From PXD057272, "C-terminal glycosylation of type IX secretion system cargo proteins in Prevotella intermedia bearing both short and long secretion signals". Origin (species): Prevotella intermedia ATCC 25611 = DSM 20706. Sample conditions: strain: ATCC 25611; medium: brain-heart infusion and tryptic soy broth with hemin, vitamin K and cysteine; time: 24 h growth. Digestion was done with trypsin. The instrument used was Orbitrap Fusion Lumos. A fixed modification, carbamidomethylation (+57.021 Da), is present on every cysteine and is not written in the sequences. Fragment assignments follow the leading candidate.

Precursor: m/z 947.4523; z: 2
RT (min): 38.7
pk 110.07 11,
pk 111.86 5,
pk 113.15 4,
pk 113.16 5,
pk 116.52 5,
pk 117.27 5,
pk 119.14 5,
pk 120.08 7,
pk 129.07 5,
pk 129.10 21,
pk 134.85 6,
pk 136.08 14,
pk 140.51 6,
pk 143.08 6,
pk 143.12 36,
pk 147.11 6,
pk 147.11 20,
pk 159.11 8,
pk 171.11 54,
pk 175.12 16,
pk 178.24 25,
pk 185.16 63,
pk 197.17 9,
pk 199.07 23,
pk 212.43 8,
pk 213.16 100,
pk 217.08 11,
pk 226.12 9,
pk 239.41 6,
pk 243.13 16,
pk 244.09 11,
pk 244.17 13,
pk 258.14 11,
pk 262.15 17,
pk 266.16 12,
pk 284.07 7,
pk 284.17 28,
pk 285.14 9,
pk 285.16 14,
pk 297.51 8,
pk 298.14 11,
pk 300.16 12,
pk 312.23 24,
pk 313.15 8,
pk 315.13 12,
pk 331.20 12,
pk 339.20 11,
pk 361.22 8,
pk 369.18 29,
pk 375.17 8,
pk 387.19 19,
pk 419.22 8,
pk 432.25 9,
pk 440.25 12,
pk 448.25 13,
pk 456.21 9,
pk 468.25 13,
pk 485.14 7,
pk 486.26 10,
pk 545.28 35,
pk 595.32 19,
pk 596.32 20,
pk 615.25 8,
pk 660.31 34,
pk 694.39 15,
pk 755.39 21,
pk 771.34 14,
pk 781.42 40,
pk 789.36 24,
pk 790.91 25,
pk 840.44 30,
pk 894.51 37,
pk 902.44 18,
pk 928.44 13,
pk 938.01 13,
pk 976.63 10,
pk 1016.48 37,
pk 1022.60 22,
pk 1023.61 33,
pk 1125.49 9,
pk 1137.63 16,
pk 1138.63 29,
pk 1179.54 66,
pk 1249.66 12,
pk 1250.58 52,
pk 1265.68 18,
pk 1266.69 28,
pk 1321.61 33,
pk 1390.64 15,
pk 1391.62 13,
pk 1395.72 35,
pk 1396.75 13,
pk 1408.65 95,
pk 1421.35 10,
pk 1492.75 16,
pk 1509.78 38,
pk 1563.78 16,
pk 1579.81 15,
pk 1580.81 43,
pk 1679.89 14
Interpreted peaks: [(147.11, "y(1)"), (284.17, "y(2)"), (545.28, "y(4)"), (660.31, "y(5)"), (789.36, "y(6)"), (902.44, "y(7)"), (1016.48, "y(8)"), (1179.54, "y(9)"), (1250.58, "y(10)"), (1321.61, "y(11)"), (1408.65, "y(12)"), (171.11, "b(2)"), (300.16, "b(3)"), (387.19, "b(4)"), (486.26, "b(5)"), (129.10, "y(1)-H2O"), (266.16, "y(2)-H2O"), (771.34, "y(6)-H2O"), (1390.64, "y(12)-H2O"), (1391.62, "y(12)-NH3"), (369.18, "b(4)-H2O"), (468.25, "b(5)-H2O"), (143.12, "a(2)"), (258.14, "VSA internal"), (110.07, "imm H"), (120.08, "imm F"), (136.08, "imm Y")]
Best candidate: GLESVSAAYNLEDNFHK
Confidence: 0.99
Competing matches: nothing close
Modifications: none
Matched intensity: 38%
From protein: Crinivirus P26 protein (CTI18_01750, A0A2G8I9G6)
Position in protein: 188-204
Neutral mass: 1892.890 Da
Stretches of unproven order: G1-L2, N14-F15
Apparently also in the isolation window: VLVANEQDKLSVFSVSR (2+), giving y(1) 175.12, b(2) 213.16, y(2) 262.15, b(3) 312.23, y(3) 361.22, y(4) 448.25, y(5) 595.32, y(6) 694.39, y(7) 781.42, y(8) 894.51, y(9) 1022.60, y(10) 1137.63, y(11) 1265.68, y(14) 1579.81